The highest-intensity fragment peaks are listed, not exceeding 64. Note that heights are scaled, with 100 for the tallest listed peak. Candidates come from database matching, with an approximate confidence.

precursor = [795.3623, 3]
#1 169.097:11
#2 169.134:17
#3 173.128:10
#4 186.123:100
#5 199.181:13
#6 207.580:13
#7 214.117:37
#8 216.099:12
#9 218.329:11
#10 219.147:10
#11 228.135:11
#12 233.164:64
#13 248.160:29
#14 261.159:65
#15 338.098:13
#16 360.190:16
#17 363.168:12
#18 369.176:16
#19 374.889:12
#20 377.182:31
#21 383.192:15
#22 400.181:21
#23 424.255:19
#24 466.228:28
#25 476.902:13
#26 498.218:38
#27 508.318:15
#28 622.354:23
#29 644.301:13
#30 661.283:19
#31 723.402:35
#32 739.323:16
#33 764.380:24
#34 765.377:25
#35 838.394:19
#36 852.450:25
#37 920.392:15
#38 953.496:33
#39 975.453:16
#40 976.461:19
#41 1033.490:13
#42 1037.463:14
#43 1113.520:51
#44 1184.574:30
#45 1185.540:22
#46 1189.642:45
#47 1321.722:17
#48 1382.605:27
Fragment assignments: a2 = 186.12, b2 = 214.12, y2 = 248.16, int VYP = 360.19, int TNF = 363.17, b3 = 377.18, int PVGE = 383.19, int PVGED = 498.22, y4 = 508.32, y5 = 622.35, int PVGEDY = 661.28, y6 = 723.40, y7 = 852.45, y8 = 953.50, b9 = 1037.46, y9 = 1113.52, y10 = 1184.57
Putative IDs:
1. NVYPVGEDYYAC(cam)TETNFITK, 99%
Mods: carbamidomethylation on C12 | Molecular formula: C107H154N24O36S | Calculated mass: 2383.0678 Da | Error: -1.2 ppm | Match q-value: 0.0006 | Protein: Retinoid isomerohydrolase (RPE65, Q16518) | Observed mass: 2383.065 Da | Termini: one end was not made by the enzyme | Residues the ladder does not order: N1-V2, P4-Y9, F17-I18, T19-K20

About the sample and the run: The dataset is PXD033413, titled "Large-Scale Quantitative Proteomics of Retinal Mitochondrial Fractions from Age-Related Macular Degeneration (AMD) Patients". Organism of origin: Homo sapiens. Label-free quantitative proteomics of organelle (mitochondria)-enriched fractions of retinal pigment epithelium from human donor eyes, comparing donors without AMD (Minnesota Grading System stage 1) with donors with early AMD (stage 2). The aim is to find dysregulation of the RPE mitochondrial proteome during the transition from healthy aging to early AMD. The sample: material: retinal pigment epithelium, organelle-enriched fraction; clinical group: early AMD (Minnesota Grading System stage 2). The digesting enzyme was trypsin. Instrument: Orbitrap Fusion Lumos.